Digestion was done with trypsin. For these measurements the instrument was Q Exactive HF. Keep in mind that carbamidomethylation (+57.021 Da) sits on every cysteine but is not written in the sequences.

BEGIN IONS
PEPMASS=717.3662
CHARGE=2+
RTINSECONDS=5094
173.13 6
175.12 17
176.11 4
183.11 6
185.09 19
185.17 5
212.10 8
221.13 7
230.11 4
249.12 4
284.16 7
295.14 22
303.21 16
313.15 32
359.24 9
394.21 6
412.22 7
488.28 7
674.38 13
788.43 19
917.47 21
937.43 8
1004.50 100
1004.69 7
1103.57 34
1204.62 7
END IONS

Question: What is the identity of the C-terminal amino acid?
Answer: That is arginine (R).

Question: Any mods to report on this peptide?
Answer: Negative.

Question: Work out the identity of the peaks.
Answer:
1004.50: y9
1103.57: y10
313.15: b4-H2O
917.47: y8
788.43: y7
175.12: y1
674.38: y6
359.24: y3
212.10: b3-H2O
412.22: b5-H2O
488.28: y4
1204.62: y11
230.11: b3

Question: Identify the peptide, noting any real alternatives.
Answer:
1. GATTVSENSVEAIR	very high, 99%

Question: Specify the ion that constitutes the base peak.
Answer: m/z 1004.50: y9, the last 9 residues (SENSVEAIR), charge 1+.